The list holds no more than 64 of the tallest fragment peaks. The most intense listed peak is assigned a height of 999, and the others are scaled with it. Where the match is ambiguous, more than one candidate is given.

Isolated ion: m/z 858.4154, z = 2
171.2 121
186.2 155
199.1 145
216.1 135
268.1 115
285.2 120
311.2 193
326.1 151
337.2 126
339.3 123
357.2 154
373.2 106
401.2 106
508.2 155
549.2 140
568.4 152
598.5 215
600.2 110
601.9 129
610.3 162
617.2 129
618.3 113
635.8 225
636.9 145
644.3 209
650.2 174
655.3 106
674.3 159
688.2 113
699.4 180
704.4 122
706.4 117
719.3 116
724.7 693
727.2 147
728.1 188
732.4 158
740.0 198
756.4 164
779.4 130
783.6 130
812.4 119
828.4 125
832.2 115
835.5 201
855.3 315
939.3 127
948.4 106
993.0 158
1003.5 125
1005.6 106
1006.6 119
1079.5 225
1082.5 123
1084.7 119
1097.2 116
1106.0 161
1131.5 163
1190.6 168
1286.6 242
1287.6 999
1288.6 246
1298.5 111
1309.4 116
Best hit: GIAEHESDNENLFLK
Certainty: 98%
PTMs: none | Chemical formula: C74H114N20O27 | Precursor mass error: +0.0 ppm | Matched intensity: 16% | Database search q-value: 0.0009 | Taxon: Trichodesmium erythraeum | Precursor neutral mass: 1714.816 Da
Matched peaks: 171.2 b2, 508.2 b5, 706.4 b7-H2O, 724.7 b7, 1079.5 y9, 1082.5 b10, 1190.6 y10-H2O, 1309.4 b12

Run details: Species sampled: Trichodesmium erythraeum IMS101. The sample: strain: IMS101. Cleaved with trypsin. Recorded on Orbitrap Fusion. Fragments were measured at unit resolution, so match them within 0.5 m/z.